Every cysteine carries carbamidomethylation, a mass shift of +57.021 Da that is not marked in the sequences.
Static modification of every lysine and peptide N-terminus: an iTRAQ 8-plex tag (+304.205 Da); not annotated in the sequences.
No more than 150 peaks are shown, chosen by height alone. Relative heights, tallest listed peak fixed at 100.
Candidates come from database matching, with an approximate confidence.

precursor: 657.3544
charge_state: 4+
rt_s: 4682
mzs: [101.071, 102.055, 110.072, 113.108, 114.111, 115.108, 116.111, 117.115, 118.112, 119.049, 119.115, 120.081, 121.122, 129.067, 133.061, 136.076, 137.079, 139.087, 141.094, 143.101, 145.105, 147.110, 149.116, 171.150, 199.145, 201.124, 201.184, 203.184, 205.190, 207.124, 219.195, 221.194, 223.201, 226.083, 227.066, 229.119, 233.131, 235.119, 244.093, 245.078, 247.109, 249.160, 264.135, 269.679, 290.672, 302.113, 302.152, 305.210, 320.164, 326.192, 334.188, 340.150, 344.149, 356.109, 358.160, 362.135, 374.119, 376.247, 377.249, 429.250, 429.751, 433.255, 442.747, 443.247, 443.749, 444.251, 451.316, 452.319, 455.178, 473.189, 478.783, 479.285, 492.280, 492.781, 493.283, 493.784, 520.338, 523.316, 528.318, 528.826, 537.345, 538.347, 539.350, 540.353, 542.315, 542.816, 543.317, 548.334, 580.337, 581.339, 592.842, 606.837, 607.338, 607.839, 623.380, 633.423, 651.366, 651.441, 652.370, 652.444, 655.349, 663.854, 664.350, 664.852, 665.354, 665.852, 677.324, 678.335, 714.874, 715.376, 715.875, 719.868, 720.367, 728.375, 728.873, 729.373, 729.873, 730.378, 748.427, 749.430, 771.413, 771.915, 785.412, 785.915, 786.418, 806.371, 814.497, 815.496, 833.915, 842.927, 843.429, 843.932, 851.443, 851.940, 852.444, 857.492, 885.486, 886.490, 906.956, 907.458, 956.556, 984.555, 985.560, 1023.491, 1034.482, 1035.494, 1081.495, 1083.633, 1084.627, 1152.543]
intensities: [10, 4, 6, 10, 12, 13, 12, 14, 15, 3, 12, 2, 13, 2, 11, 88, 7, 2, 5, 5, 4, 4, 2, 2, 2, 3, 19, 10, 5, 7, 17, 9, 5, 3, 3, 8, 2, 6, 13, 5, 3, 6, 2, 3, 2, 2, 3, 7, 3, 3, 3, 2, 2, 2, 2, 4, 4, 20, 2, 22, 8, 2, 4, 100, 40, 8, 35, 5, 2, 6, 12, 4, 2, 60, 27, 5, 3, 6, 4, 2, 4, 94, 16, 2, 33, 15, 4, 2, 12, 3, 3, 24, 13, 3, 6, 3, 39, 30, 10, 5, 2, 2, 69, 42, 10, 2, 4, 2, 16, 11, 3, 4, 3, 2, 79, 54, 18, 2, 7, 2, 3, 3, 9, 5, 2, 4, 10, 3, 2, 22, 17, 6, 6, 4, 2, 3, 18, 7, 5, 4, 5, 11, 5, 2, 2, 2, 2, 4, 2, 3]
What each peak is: 451.32 -> y1 +K, 538.35 -> y2 +S, 269.68 -> y2 2+, 814.50 -> y4 +YL, 376.25 -> b1 +A, 523.32 -> b2 +F, 580.34 -> b3 +G, 748.43 -> b5 +AP, 885.49 -> b6 +H, 443.25 -> b6 2+, 984.56 -> b7 +V, 492.78 -> b7 2+, 1083.63 -> b8 +V, 542.32 -> b8 2+, 606.84 -> b9 2+ +E, 664.35 -> b10 2+ +D, 728.87 -> b11 2+ +E, 785.41 -> b12 2+ +I, 842.93 -> b13 2+ +D, 906.96 -> b14 2+ +Q, 520.34 -> y2-H2O, 633.42 -> y3-H2O, 655.35 -> b10-H2O 2+, 719.87 -> b11-H2O 2+, 833.92 -> b13-H2O 2+, 857.49 -> a6, 956.56 -> a7, 129.07 -> internal GA, 171.15 -> internal VV-CO, 199.15 -> internal VV, 201.12 -> internal LS, 207.12 -> internal PH-CO, 227.07 -> internal ED-H2O, 229.12 -> internal VE, 235.12 -> internal PH, 244.09 -> internal DQ, 245.08 -> internal ED, 334.19 -> internal PHV, 340.15 -> internal DEI-H2O, 344.15 -> internal VED, 356.11 -> internal EDE-H2O, 358.16 -> internal DEI, 374.12 -> internal EDE, 433.26 -> internal PHVV, 473.19 -> internal VEDE, 677.32 -> internal PHVVED, 101.07 -> imm(Q), 102.06 -> imm(E), 110.07 -> imm(H), 136.08 -> imm(Y), 305.21 -> whole tag, 113.11 -> reporter ion, 114.11 -> reporter ion, 115.11 -> reporter ion, 116.11 -> reporter ion, 117.12 -> reporter ion, 118.11 -> reporter ion, 119.12 -> reporter ion, 121.12 -> reporter ion, 137.08 -> imm(Y) M+1, 377.25 -> b1 M+1, 443.75 -> b6 2+ M+1, 444.25 -> b6 2+ M+2, 452.32 -> y1 M+1, 493.28 -> b7 2+ M+1, 493.78 -> b7 2+ M+2, 539.35 -> y2 M+1, 540.35 -> y2 M+2, 542.82 -> b8 2+ M+1, 543.32 -> b8 2+ M+2, 581.34 -> b3 M+1, 607.34 -> b9 2+ M+1, 607.84 -> b9 2+ M+2, 664.85 -> b10 2+ M+1, 665.35 -> b10 2+ M+2, 665.85 -> b10 2+ M+3, 678.34 -> internal PHVVED M+1, 720.37 -> b11-H2O 2+ M+1, 729.37 -> b11 2+ M+1, 729.87 -> b11 2+ M+2, 730.38 -> b11 2+ M+3, 749.43 -> b5 M+1, 785.92 -> b12 2+ M+1, 786.42 -> b12 2+ M+2, 815.50 -> y4 M+1, 843.43 -> b13 2+ M+1, 843.93 -> b13 2+ M+2, 886.49 -> b6 M+1, 907.46 -> b14 2+ M+1, 985.56 -> b7 M+1, 1084.63 -> b8 M+1
Potential peptides:
1. AFGAPHVVEDEIDQYLSK (confidence 0.99)
Modifications: only the fixed ones
Theoretical neutral mass: 2625.3900 Da
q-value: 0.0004
From protein: Nuclear protein localization protein 4 homolog (Nploc4, Q9ES54)
Protein positions: 99-116
Order not fixed by the main ion series: A4-P5, Y15-L16

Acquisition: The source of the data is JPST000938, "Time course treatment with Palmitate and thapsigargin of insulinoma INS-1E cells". Species: Rattus rattus. The sample: material: INS-1E insulinoma cells; strain: INS-1E. Protease for the digest: trypsin. Acquisition: HCD on LTQ Orbitrap Velos.